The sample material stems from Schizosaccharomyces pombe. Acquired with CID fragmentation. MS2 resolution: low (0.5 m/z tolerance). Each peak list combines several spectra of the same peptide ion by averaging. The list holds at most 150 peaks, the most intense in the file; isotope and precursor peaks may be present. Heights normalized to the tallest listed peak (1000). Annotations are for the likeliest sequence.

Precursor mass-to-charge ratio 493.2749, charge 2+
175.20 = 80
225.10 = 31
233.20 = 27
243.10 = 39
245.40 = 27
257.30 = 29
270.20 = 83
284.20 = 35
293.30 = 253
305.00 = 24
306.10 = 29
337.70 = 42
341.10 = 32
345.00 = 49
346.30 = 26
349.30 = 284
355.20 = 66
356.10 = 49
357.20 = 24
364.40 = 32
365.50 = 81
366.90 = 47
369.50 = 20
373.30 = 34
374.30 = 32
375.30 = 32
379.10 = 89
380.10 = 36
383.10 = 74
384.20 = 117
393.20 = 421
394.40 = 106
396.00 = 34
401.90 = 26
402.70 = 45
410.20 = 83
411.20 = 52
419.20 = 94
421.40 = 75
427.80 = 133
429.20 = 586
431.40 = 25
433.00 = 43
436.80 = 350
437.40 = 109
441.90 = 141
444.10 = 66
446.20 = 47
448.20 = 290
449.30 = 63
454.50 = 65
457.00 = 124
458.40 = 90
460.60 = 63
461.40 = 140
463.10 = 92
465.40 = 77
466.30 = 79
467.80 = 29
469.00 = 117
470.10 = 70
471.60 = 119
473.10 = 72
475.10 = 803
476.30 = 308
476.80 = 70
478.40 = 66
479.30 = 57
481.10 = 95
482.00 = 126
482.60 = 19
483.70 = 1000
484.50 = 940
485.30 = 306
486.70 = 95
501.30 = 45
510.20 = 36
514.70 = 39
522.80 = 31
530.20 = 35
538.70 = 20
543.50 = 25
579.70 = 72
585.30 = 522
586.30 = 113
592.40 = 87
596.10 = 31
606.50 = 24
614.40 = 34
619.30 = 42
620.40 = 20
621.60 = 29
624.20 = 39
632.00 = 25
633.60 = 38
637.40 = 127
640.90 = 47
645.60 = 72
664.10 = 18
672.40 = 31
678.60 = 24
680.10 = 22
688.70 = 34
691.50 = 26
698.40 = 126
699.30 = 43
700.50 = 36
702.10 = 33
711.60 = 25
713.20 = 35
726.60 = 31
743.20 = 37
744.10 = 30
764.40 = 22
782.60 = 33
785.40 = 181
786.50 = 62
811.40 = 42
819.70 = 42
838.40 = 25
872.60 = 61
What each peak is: y1 +R 175.20, y3 +SS 349.30, y4 +V 448.20, y5 +H 585.30, y5++ 293.30, y6 +L 698.40, y7 +S 785.40, y7++ 393.20, y8++ +S 436.80, b6 637.40, b8 +SS 811.40, b3-H2O 270.20, y4 isotope 449.30, y5 isotope 586.30, y6 isotope 699.30, y7 isotope 786.50
Putative peptide: LSSLHVSSR [0.99]
Modifications: none
Chemical formula: C41H72N14O14
Calculated monoisotopic mass: 984.5352 Da
Backbone bonds with an ion: 7 of 8
From protein: UPF0220 protein C8D2.02c (pi063, O43073)
Position in protein: 13-21
Protein's organism: Schizosaccharomyces pombe